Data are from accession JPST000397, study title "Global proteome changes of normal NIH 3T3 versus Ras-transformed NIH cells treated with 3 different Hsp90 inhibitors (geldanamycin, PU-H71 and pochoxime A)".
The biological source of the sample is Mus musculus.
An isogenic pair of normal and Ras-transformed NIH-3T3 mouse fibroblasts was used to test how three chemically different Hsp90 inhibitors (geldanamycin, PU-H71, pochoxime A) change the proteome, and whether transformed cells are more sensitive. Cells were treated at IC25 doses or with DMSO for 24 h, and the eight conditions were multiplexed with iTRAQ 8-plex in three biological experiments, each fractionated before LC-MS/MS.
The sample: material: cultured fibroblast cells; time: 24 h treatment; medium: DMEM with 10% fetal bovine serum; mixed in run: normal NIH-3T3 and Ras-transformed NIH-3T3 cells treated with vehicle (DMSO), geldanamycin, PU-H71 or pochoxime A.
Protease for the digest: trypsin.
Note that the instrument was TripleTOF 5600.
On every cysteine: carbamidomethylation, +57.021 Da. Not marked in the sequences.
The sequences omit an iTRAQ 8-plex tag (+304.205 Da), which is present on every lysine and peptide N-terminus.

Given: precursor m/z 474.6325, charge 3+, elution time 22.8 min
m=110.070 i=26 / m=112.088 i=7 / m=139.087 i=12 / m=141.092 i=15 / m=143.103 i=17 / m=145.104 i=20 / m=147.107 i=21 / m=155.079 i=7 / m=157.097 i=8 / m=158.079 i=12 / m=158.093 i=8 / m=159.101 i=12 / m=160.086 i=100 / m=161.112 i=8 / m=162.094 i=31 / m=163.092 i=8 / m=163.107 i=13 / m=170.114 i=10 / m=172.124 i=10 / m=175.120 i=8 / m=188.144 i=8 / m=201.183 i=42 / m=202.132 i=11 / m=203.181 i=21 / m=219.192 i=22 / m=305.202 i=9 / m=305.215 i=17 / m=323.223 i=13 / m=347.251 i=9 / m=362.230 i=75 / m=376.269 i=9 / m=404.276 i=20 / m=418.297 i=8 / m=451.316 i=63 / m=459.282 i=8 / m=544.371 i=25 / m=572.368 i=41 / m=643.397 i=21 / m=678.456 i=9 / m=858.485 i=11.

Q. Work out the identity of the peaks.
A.
b1	362.23
y1	451.32
b2	459.28
a3	544.37
b3	572.37
b4	643.40
y4	678.46
b7	858.49

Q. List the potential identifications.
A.
1. GPLATGGIK (prob. 99%)

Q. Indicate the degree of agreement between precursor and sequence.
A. Error -7.5 ppm vs. calculated m/z 474.6361.

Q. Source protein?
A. Translation machinery-associated protein 7 (Tma7, Q8K003), residues 51 to 59.

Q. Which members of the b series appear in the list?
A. b1, b2, b3, b4 and b7.

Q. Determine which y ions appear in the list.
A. y1 and y4.